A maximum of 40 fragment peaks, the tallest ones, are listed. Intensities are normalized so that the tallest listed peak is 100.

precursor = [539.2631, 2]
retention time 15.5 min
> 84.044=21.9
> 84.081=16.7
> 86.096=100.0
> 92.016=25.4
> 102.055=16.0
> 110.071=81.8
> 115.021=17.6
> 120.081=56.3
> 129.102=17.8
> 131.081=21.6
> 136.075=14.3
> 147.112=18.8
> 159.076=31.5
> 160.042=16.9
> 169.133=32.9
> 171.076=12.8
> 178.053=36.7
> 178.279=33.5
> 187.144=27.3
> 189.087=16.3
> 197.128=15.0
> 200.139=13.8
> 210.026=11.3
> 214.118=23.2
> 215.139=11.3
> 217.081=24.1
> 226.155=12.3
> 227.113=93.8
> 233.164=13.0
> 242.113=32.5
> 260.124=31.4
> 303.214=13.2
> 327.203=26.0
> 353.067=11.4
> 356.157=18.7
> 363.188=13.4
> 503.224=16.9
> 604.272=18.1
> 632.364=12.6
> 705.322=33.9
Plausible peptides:
* TGTITTFEHA (very high, 99%)
Theoretical neutral mass: 1076.5138 Da; Cleavages seen: 7 of 9; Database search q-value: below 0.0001; Organism: Homo sapiens; Measured neutral mass: 1076.512 Da
Fragment annotation:
> 84.044=21.9 <immonium E-H2O>
> 84.081=16.7 <?>
> 86.096=100.0 <immonium L/I>
> 92.016=25.4 <?>
> 102.055=16.0 <immonium E>
> 110.071=81.8 <immonium H>
> 115.021=17.6 <?>
> 120.081=56.3 <immonium F>
> 129.102=17.8 <?>
> 131.081=21.6 <a2>
> 136.075=14.3 <?>
> 147.112=18.8 <?>
> 159.076=31.5 <b2>
> 160.042=16.9 <?>
> 169.133=32.9 <?>
> 171.076=12.8 <?>
> 178.053=36.7 <?>
> 178.279=33.5 <?>
> 187.144=27.3 <int TI-CO>
> 189.087=16.3 <?>
> 197.128=15.0 <int TI-H2O>
> 200.139=13.8 <?>
> 210.026=11.3 <?>
> 214.118=23.2 <?>
> 215.139=11.3 <int TI>
> 217.081=24.1 <?>
> 226.155=12.3 <?>
> 227.113=93.8 <y2>
> 233.164=13.0 <?>
> 242.113=32.5 <b3-H2O>
> 260.124=31.4 <b3>
> 303.214=13.2 <?>
> 327.203=26.0 <?>
> 353.067=11.4 <?>
> 356.157=18.7 <y3>
> 363.188=13.4 <?>
> 503.224=16.9 <y4>
> 604.272=18.1 <y5>
> 632.364=12.6 <?>
> 705.322=33.9 <y6>

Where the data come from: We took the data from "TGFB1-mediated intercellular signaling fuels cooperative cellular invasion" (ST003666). The sample is from Homo sapiens. Proteins were cut into peptides with trypsin. Measured on Thermo Orbitrap Fusion Lumos Tribrid (HCD).